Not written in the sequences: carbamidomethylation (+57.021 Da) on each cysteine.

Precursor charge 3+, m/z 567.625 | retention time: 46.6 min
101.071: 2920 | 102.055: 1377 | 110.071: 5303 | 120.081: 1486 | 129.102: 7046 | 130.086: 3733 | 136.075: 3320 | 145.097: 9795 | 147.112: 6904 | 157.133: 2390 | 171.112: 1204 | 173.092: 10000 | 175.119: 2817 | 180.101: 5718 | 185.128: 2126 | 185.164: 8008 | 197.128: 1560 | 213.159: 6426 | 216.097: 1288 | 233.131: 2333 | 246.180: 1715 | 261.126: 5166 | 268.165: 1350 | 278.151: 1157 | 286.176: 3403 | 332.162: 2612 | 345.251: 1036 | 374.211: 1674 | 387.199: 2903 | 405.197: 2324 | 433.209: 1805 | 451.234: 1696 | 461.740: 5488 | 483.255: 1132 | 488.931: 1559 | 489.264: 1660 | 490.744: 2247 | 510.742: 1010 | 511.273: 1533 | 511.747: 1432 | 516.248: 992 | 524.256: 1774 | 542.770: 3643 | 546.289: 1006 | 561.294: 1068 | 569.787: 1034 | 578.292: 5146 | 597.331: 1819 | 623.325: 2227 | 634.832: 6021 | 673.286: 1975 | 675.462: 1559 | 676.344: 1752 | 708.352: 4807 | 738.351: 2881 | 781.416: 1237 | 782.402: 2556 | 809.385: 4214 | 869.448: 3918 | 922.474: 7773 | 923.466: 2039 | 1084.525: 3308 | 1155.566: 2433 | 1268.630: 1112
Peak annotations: 147.11 y1; 246.18 y2; 345.25 y3; 597.33 y5; 782.40 y7; 869.45 y8; 1084.53 y10; 542.77 y10²⁺; 1155.57 y11; 578.29 y11²⁺; 634.83 y12²⁺; 708.35 y13²⁺; 173.09 b2; 286.18 b3; 433.21 b4; 546.29 b5; 129.10 y1-H2O; 130.09 y1-NH3; 490.74 y9-NH3²⁺; 569.79 y11-NH3²⁺; 676.34 y13-CH4SO²⁺; 268.17 b3-H2O; 145.10 a2; 157.13 int. AL-CO; 185.13 int. AL; 216.10 int. SQ; 233.13 int. LM[+15.9949]-CO; 261.13 int. LM[+15.9949]; 332.16 int. ALM[+15.9949]; 374.21 int. LM[+15.9949]L; 101.07 immonium Q; 110.07 immonium H
Leading candidate: TALM[+15.9949]LASQSGQHDVVK
Probability correct: 0.99
Next best: n/a
PTMs: oxidation on M4 | Elemental formula: C71H121N21O25S | Calculated mass: 1699.8563 Da | Matched intensity: 58% | Bond coverage: 11 of 15 | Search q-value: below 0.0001 | Order not fixed by the main ion series: T1-A2, S7-Q8, G10-Q11, H12-D13
Looks chimeric with: IVLADVHPDR (2+, m/z 567.82): 175.12 y1; 213.16 b2; 387.20 y3; 524.26 y4; 623.33 y5; 738.35 y6; 809.39 y7; 922.47 y8

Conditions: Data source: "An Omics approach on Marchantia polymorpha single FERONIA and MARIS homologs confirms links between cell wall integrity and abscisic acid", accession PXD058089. The sample was sourced from Marchantia polymorpha. Conditions of this sample: run type: fraction series; material: thallus with rhizoids; pooled conditions: Tak-1, Tak-2, Mpfer-1, Mpmri-1; extract: strong cation exchange fractionation; fraction: SCX fraction 8. Protein cleavage by trypsin. Run on Q Exactive Plus, fragmented with HCD.